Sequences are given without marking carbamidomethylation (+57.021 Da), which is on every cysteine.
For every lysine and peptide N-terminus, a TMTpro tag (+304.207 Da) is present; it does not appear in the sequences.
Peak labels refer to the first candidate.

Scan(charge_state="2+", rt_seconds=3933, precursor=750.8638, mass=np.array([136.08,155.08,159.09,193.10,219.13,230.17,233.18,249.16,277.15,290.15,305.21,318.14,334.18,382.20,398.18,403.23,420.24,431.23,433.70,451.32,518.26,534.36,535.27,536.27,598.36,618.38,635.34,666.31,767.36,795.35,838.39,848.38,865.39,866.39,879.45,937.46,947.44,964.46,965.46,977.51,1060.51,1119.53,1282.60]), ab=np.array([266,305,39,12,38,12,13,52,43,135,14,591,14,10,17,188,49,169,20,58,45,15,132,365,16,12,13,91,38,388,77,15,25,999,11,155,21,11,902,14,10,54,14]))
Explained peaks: 866.39 b5 | 965.46 b6 | 318.14 internal PGY | 795.35 b4 | 536.27 y5 | 155.08 internal PG | 136.08 immonium Y | 431.23 internal PGYL | 937.46 a6 | 535.27 b2 | 666.31 b3 | 838.39 a5 | 1119.53 b8 | 249.16 internal YL-CO | 420.24 b1 | 518.26 y5-H2O | 277.15 internal YL | 767.36 a4 | 219.13 y2 | 947.44 b6-H2O | 848.38 b5-H2O | 305.21 whole tag | 334.18 internal GYL | 1282.60 b9 | 635.34 y6 | 382.20 y3
Call: DDMEAVPGYLS
Reliability: 0.99
Modifications: only the fixed ones | Mass error: -0.5 ppm | Matched intensity: 89% | Bonds covered: 8 of 10 | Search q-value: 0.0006 | Source protein: Small G protein signaling modulator 1 (Sgsm1, Q8BPQ7) | Location: 269-279 | Organism: Mus musculus | Neutral mass: 1499.713 Da

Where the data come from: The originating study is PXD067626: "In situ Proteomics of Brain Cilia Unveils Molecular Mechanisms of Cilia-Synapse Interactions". Source species: Mus musculus. Streptavidin bead enrichment of biotinylated proteins, on-bead trypsin digestion, TMTpro labelling, pooling, high-pH reversed-phase fractionation (6 or 12 fractions); nanoLC on Accucore C18 with FAIMS on Orbitrap Exploris 480 or Ascend, HCD MS2. Conditions of this sample: extract: streptavidin-enriched biotinylated proteins; fraction: fraction 1. Protein digestion was performed with trypsin. Fragmentation was carried out by HCD.